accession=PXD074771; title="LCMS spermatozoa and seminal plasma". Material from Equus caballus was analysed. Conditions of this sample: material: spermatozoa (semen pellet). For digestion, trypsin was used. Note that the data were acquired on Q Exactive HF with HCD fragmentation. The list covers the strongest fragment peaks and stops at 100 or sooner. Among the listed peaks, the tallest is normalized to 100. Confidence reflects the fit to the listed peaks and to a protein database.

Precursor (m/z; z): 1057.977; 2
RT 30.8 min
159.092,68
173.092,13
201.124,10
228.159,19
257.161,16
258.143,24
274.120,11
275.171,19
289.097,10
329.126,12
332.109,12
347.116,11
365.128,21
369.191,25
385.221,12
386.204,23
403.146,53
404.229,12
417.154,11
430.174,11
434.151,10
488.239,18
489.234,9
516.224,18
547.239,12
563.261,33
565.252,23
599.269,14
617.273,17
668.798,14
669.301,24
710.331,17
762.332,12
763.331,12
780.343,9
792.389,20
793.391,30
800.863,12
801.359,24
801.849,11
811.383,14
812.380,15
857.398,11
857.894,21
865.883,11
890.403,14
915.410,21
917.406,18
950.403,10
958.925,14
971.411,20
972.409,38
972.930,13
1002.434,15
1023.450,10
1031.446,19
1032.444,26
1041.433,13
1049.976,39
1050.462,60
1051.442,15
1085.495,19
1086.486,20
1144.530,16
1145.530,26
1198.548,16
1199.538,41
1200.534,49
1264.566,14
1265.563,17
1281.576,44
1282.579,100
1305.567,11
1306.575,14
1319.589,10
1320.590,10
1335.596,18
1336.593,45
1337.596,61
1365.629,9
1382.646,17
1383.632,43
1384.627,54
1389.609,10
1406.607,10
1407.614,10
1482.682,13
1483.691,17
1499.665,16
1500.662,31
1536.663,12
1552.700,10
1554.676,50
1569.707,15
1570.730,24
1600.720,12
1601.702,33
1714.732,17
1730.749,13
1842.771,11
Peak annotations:
b2: 173.092
y2-H2O: 257.161
y2-NH3: 258.143
y2: 275.171
y3-H2O: 385.221
y3-NH3: 386.204
b4: 403.146
a5: 488.239
b5: 516.224
y4: 563.261
b6-H2O: 599.269
b6: 617.273
y5: 710.331
b7-H2O: 762.332
b7: 780.343
y6: 811.383
b8: 917.406
y7: 971.411
b9: 1031.446
b10: 1144.530
y9: 1198.548
y10: 1335.596
b13: 1552.700
Leading candidate: ATDDITYHNIC[+57.0215]TFC[+57.0215]QQK
Probability: 0.90
Mods: carbamidomethylation on C11 and carbamidomethylation on C14; Elemental formula: C89H135N25O31S2; Cleavages seen: 12 of 16; Protein: Kazal-like domain-containing protein (LOC106781590, A0A3Q2I1A3); Protein positions: 137-153; Protein's organism: Equus caballus; Observed mass: 2113.939 Da; Termini: one end was not made by the enzyme; Order taken from the database: A1-T2, C14-Q15, Q16-K17